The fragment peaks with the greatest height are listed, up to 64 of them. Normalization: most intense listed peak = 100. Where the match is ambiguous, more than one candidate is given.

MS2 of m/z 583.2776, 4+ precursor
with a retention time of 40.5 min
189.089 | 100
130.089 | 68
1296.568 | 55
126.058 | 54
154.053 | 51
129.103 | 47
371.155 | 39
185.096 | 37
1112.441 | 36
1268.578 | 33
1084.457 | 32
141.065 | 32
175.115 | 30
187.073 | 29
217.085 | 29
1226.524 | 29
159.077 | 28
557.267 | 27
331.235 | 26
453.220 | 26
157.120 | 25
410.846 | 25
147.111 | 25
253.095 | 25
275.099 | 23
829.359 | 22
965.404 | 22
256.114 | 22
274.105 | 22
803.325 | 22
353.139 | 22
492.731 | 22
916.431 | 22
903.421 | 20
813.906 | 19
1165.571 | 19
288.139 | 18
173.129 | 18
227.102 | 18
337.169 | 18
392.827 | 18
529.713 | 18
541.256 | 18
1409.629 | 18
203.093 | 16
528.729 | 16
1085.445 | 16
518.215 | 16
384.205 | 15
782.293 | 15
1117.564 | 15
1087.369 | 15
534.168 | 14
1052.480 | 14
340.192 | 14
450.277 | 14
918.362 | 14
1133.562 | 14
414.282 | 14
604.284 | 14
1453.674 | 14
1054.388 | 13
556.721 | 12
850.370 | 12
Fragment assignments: 189.089 is a2+, 130.089 is y1-NH3+, 129.103 is y1-H2O+, 217.085 is b2+, 331.235 is y3+, 147.111 is y1+, 274.105 is b3+, 813.906 is y15++, 1133.562 is y10+
Call: SEGETTVAIGHDMRDSSPELAK (very likely)
Chemical formula: C95H156N28O38S; Share of listed intensity explained: 22%; From protein: Phosphomannomutase (Cgl0746, Q8NSD0); Location: 42-63; Precursor neutral mass: 2329.081 Da

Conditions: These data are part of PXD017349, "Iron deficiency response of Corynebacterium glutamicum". Organism: Corynebacterium glutamicum ATCC 13032. Proteins were proteolysed with trypsin. For these measurements the instrument was TripleTOF 6600.